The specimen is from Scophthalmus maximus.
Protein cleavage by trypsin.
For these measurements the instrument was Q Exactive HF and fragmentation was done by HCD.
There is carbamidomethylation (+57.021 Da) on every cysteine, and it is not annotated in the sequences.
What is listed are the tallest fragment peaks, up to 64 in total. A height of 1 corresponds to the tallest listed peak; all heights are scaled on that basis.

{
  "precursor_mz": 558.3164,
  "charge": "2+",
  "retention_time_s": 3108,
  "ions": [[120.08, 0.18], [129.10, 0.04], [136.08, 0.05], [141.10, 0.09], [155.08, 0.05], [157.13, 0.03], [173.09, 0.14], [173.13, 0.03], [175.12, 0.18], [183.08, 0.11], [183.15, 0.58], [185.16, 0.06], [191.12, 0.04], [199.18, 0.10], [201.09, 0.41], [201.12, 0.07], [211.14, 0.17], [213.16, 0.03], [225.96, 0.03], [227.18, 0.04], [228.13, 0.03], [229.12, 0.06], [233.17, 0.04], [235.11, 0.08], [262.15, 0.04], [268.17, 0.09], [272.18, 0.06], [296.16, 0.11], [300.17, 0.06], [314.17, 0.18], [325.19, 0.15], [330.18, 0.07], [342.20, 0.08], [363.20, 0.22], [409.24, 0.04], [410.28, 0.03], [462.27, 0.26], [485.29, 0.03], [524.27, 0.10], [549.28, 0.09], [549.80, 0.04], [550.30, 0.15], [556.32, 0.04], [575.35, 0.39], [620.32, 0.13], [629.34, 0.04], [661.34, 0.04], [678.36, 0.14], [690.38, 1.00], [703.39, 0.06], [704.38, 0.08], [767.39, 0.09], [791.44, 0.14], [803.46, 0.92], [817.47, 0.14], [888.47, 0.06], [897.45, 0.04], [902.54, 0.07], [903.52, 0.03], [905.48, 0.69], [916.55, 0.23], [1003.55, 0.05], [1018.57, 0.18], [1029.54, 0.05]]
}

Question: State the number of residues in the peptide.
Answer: Number of residues: 9.

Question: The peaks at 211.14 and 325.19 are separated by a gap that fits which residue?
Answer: The gap equals 114.05 and corresponds to asparagine (N), which has a residue mass of 114.04.

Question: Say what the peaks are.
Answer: 905.48 (y7); 183.15 (a2); 120.08 (Imm-F); 175.12 (y1); 1018.57 (y8); 211.14 (b2); 325.19 (b3); 550.30 (y4); 678.36 (y5); 791.44 (y6); 888.47 (y7-17); 661.34 (y5-17); 549.80 (p-17^2)

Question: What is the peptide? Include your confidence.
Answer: PINLQFLDR
Estimated probability: 0.99
Close rivals: nothing close

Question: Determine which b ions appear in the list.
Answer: b2 and b3.

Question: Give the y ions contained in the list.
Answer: y1, y4, y5, y6, y7 and y8.

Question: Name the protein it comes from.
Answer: Uncharacterized protein (F2P81_021490, A0A6A4RXC6), residues 506 to 514; number of other genes with the same peptide: 1.